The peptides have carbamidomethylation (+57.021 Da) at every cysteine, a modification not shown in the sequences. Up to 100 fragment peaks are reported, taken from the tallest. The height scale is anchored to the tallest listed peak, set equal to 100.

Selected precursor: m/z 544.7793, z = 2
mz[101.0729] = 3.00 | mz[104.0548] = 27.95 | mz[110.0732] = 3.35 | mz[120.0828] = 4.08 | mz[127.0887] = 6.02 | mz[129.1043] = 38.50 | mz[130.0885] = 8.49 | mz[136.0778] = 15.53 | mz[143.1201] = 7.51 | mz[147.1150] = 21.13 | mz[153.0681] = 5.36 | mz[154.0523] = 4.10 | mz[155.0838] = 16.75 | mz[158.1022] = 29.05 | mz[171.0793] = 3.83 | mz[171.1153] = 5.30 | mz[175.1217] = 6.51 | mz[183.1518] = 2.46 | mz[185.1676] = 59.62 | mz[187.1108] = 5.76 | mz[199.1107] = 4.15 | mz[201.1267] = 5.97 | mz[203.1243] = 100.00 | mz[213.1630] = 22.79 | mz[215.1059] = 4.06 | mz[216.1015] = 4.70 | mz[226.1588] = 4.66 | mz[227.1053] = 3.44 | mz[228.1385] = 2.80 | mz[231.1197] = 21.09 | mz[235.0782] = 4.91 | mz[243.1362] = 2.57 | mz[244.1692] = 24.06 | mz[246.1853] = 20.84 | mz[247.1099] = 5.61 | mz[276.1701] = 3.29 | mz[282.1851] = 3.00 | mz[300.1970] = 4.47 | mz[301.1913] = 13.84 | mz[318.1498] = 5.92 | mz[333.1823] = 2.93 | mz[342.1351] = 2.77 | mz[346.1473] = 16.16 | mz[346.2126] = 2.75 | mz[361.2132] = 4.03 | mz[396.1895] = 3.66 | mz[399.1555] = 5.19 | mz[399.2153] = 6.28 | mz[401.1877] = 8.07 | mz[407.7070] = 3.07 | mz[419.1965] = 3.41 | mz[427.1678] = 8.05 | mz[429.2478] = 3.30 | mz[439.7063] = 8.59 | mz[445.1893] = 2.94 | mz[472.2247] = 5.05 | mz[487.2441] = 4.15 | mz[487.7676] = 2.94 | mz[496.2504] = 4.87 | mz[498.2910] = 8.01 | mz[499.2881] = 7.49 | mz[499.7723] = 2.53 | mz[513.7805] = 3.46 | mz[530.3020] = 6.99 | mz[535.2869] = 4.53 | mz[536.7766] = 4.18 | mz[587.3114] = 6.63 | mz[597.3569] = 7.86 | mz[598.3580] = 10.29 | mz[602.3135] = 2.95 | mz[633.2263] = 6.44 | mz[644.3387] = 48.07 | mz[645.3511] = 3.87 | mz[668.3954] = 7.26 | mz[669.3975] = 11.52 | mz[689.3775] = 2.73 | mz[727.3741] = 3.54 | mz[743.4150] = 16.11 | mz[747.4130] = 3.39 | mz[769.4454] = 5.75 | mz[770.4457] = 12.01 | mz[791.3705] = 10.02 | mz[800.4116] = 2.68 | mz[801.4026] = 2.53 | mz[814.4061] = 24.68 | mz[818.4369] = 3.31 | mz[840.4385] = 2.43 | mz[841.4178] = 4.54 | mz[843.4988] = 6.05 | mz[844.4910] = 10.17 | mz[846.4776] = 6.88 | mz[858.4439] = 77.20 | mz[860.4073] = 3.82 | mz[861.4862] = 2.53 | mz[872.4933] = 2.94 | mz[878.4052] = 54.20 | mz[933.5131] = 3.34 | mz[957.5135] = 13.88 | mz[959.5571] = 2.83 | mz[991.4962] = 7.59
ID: MVDVNTQGPK - near certain
Mods: none
Monoisotopic mass: 1087.5332 Da
Precursor mass error: +10.0 ppm
Backbone bonds with an ion: 8 of 9
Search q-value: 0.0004
Observed mass: 1087.544 Da
Order taken from the database: V4-N5
Peaks accounted for: [(147.1150, "y1 +K"), (244.1692, "y2 +P"), (301.1913, "y3 +G"), (429.2478, "y4 +Q"), (530.3020, "y5 +T"), (743.4150, "y7 +VN"), (858.4439, "y8 +D"), (957.5135, "y9 +V"), (231.1197, "b2 +MV"), (346.1473, "b3 +D"), (129.1043, "y1-H2O"), (130.0885, "y1-NH3"), (226.1588, "y2-H2O"), (840.4385, "y8-H2O"), (841.4178, "y8-NH3"), (203.1243, "a2"), (318.1498, "a3"), (101.0729, "imm. Q"), (104.0548, "imm. M")]

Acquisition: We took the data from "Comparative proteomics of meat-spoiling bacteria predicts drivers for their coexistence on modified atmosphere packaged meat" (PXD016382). The sample: material: bacterial cells; medium: meat simulation medium; time: exponential growth phase. Enzymatic digestion was performed using trypsin. Fragmentation: HCD; instrument: Q Exactive HF-X.